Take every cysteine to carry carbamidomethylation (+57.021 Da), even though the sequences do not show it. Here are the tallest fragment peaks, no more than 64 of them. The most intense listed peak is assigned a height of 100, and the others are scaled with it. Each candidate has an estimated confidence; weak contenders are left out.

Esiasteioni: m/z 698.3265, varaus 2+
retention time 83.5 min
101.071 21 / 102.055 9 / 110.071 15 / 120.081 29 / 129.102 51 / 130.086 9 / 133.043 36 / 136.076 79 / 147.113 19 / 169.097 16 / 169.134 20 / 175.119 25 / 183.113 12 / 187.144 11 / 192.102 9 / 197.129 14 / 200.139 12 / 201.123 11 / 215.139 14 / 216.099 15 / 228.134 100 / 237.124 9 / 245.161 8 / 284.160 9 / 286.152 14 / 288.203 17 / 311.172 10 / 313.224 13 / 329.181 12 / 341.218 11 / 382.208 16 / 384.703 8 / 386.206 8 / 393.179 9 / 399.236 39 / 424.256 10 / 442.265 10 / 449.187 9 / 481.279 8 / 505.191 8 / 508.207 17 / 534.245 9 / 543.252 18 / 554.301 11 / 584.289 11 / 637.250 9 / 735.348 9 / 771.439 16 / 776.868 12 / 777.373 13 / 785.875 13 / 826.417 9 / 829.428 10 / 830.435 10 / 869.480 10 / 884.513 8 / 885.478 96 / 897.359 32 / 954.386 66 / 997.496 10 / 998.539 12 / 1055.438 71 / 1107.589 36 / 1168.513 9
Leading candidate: GGLLTGPYEDMDK - almost certain, 99%
Modified residues: none
Monoisotopic mass: 1394.6388 Da
Bond coverage: 8 of 12
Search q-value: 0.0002
Assignments:
102.055 imm. E
129.102 y1-H2O
130.086 y1-NH3
136.076 imm. Y
147.113 y1
200.139 a3
228.134 b3
313.224 a4
341.218 b4
393.179 y3
424.256 b5-H2O
442.265 b5
449.187 y7(2+)
481.279 b6-H2O
505.191 internal PYED
508.207 y4
637.250 y5
897.359 y7
954.386 y8
1055.438 y9
1168.513 y10

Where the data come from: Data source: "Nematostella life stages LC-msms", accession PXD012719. Species sampled: Nematostella vectensis. The proteins were cleaved with trypsin. Recorded with HCD fragmentation (instrument: Q Exactive).